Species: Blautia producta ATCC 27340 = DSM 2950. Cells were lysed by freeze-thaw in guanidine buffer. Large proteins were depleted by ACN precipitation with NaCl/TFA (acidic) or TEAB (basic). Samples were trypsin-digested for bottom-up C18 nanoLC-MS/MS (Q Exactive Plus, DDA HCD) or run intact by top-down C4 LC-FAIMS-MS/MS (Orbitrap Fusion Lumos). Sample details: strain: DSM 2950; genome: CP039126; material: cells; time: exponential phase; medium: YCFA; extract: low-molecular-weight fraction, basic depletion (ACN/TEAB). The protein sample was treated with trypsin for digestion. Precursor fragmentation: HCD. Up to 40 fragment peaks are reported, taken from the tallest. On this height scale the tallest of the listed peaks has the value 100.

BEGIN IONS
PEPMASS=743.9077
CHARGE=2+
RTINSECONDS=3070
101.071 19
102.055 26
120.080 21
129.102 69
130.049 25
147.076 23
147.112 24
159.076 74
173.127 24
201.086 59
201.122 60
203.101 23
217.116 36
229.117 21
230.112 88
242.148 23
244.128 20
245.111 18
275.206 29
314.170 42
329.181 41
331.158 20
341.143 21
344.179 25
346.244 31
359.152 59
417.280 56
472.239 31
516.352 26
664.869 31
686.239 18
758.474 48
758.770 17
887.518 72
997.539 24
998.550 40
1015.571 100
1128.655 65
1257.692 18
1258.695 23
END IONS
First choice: SAAELQEELVAAKK - very high
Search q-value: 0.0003
Protein match: Large ribosomal subunit protein uL29 (rpmC, A0ABX6JFJ2)
Position in protein: 14-27
Species: Blautia producta
Precursor neutral mass: 1485.801 Da
Residues the ladder does not order: S1-A2, E8-L9
Assignments: 147.112 is y1, 275.206 is y2, 346.244 is y3, 417.280 is y4, 516.352 is y5, 758.474 is y7, 887.518 is y8, 1015.571 is y9, 1128.655 is y10, 1257.692 is y11, 664.869 is y12 2+, 159.076 is b2, 230.112 is b3, 359.152 is b4, 472.239 is b5, 129.102 is y1-H2O, 998.550 is y9-NH3, 341.143 is b4-H2O, 331.158 is a4, 201.086 is internal-AE, 242.148 is internal-LQ, 314.170 is internal-AEL, 101.071 is imm. Q, 102.055 is imm. E, 1258.695 is y11 isotope